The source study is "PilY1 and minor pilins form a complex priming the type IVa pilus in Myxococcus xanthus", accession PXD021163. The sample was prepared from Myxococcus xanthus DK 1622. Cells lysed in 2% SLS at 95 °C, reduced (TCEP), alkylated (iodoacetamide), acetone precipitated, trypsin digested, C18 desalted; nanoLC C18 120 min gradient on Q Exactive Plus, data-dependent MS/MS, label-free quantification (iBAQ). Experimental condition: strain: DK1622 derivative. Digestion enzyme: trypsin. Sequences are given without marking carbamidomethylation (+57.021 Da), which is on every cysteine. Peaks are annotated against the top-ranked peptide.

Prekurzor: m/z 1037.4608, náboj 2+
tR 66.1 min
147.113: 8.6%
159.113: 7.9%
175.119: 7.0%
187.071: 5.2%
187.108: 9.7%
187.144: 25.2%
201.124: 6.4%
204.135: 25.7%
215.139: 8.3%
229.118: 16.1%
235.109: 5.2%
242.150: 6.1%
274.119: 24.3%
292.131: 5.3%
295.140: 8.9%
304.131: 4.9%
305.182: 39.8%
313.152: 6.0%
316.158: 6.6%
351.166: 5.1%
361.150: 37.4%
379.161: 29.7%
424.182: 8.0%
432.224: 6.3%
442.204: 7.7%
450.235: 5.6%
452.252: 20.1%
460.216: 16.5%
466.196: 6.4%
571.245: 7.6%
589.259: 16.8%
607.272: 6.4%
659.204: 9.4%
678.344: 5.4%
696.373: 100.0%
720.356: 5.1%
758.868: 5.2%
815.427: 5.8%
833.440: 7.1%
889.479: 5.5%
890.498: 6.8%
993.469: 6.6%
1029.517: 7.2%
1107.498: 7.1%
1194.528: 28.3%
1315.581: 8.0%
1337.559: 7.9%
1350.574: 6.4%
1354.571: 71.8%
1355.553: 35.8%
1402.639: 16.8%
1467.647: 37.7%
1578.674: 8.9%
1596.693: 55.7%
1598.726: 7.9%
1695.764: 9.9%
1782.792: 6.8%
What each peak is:
- y1, 147.11
- y2, 204.14
- y3, 305.18
- y4, 452.25
- y6, 696.37
- y8, 993.47
- y9, 1107.50
- y10, 1194.53
- y11, 1354.57
- y12, 1467.65
- y13, 1596.69
- y14, 1695.76
- y15, 1782.79
- b3, 292.13
- b4, 379.16
- b6, 607.27
- b7, 720.36
- y2-NH3, 187.11
- y7-H2O, 815.43
- y13-H2O, 1578.67
- b3-H2O, 274.12
- b4-H2O, 361.15
- b5-H2O, 460.22
- b6-H2O, 589.26
- a4, 351.17
- internal-VE-CO, 201.12
- internal-VE, 229.12
- internal-SF, 235.11
Peptide: GSFSVEICSNCHPFFTGK (99%)
PTMs: only the fixed ones | Monoisotopic mass: 2072.9084 Da | Share of listed intensity explained: 71% | Cleavages seen: 13 of 17 | Protein: Large ribosomal subunit protein bL31 (rpmE, Q1D230) | Taxon: Myxococcus xanthus | Observed mass: 2072.907 Da | Order not shown by the fragments: G1-F3, C11-H12, P13-F14